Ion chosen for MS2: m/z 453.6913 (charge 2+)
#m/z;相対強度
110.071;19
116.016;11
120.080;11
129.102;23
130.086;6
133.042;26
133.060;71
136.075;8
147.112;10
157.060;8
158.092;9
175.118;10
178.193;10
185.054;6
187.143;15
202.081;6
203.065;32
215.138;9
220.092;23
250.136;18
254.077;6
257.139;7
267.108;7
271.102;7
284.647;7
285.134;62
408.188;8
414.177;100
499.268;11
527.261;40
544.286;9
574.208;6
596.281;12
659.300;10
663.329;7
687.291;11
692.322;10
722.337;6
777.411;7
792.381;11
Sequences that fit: {"FHEIC(+57.02)SN": 0.95}
Modifications: carbamidomethylation on C5
Elemental formula: C38H55N11O13S
Calculated monoisotopic mass: 905.3702 Da
Backbone bonds with an ion: 5 of 6
From protein: ADP-ribosylation factor-like protein 6-interacting protein 1 (ARL6IP1, Q15041)
Position in protein: 105-111
Taxon: Homo sapiens
Observed mass: 905.368 Da
Termini: one end was not made by the enzyme
Order taken from the database: F1-H2
Matched peaks: b3 = 414.18 | y1 = 133.06 | b2 = 285.13 | b4 = 527.26 | y2-NH3 = 203.07 | Imm-C(cam) = 133.04 | y2 = 220.09 | Imm-H = 110.07 | Imm-F = 120.08 | a4 = 499.27 | b5 = 687.29 | a5 = 659.30 | internal HE = 267.11 | a2 = 257.14 | y2-H2O = 202.08

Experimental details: Sample source (organism): Homo sapiens. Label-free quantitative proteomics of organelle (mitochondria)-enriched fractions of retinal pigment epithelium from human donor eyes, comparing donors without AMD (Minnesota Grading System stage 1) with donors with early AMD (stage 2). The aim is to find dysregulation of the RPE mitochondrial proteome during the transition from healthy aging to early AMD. Sample conditions: material: retinal pigment epithelium, organelle-enriched fraction; clinical group: no AMD (Minnesota Grading System stage 1). Digestion enzyme: trypsin. Acquisition instrument: Orbitrap Fusion Lumos.